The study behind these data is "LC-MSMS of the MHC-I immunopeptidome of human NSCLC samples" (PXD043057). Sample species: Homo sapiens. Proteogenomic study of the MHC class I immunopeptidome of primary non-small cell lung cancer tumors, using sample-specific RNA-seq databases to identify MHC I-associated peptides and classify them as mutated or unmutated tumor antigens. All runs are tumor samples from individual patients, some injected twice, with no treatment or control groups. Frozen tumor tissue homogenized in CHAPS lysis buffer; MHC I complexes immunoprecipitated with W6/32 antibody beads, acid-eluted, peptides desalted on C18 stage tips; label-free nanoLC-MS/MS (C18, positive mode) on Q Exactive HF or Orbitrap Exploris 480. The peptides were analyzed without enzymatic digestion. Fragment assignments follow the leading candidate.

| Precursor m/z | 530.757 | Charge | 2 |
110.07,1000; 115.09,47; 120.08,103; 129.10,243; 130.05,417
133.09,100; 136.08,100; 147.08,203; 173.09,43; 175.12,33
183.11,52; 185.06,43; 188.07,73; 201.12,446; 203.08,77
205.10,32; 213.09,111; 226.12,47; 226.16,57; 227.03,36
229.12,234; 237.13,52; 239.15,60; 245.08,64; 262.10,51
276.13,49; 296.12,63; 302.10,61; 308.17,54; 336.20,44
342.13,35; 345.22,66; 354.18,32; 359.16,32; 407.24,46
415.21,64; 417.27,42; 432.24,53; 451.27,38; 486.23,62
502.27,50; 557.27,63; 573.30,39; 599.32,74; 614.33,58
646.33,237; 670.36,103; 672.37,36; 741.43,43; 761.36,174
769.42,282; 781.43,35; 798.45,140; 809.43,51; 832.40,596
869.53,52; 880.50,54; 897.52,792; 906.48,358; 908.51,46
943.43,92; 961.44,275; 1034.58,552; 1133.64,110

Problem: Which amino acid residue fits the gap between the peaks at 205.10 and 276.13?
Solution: The separation is 71.03, consistent with alanine (A) at residue mass 71.04.

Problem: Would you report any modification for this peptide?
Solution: The answer is no.

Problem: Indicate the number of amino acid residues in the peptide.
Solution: The peptide has 9 residues.

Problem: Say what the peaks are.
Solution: 832.40 y7 | 201.12 a2 | 961.44 y8 | 646.33 y5 | 229.12 b2 | 761.36 y6 | 943.43 y8-H2O | 415.21 y3-NH3 | 486.23 internal DDVR | 302.10 internal ADD | 432.24 y3 | 276.13 y2 | 205.10 y1

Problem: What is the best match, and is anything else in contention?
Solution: VEADDVRAW, 99%

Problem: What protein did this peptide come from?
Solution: E3 ubiquitin-protein ligase TRIM8 (TRIM8, Q9BZR9), residues 135 to 143.